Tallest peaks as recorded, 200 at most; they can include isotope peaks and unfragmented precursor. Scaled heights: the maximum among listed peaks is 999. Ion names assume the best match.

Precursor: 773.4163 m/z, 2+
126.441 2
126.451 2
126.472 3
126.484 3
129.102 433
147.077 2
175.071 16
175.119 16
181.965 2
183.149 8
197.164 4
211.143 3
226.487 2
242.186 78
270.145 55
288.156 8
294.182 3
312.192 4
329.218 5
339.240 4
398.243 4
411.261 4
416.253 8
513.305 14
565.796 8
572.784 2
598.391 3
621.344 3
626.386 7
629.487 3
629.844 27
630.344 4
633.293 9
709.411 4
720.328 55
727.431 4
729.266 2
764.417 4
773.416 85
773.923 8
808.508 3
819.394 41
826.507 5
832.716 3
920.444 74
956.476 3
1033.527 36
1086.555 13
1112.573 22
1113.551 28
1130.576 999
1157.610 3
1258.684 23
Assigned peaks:
m/z 175.119: y1
m/z 633.293: y5
m/z 720.328: y6
m/z 819.394: y7
m/z 920.444: y8
m/z 1033.527: y9
m/z 1130.576: y10
m/z 565.796: y10 2+
m/z 1258.684: y11
m/z 629.844: y11 2+
m/z 175.071: b2
m/z 288.156: b3
m/z 416.253: b4
m/z 513.305: b5
m/z 626.386: b6
m/z 727.431: b7
m/z 826.507: b8
m/z 1112.573: y10-H2O
m/z 1113.551: y10-NH3
m/z 270.145: b3-H2O
m/z 398.243: b4-H2O
m/z 147.077: a2
m/z 598.391: a6
m/z 764.417: prec-H2O 2+
m/z 773.416: prec 2+
m/z 183.149: int PL-CO
m/z 211.143: int PL
m/z 242.186: int LK
m/z 294.182: int PLT-H2O
m/z 312.192: int PLT
m/z 329.218: int SLK
m/z 339.240: int LKP
m/z 411.261: int PLTV
m/z 630.344: y11 2+ M+1
m/z 773.923: prec 2+ M+1
Proposed peptide: SSLKPLTVSTNNER (0.99)
Mods: none; Chemical formula: C64H112N20O24; Calculated mass: 1544.8158 Da; Error: +1.4 ppm; Share of listed intensity explained: 77%; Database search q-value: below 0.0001; Protein's organism: Sordaria macrospora; Precursor neutral mass: 1544.818 Da; Residues the ladder does not order: T10-E13

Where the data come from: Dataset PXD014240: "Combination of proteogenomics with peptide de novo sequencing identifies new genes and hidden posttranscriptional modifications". Species sampled: Sordaria macrospora. Recorded for this sample: strain: R19027 (wild type); genotype: wild type; genome: PRJNA391581; material: mycelium; time: 7 days; medium: BMM liquid medium; method: trypsin digestion, pH 8. The protease here was trypsin.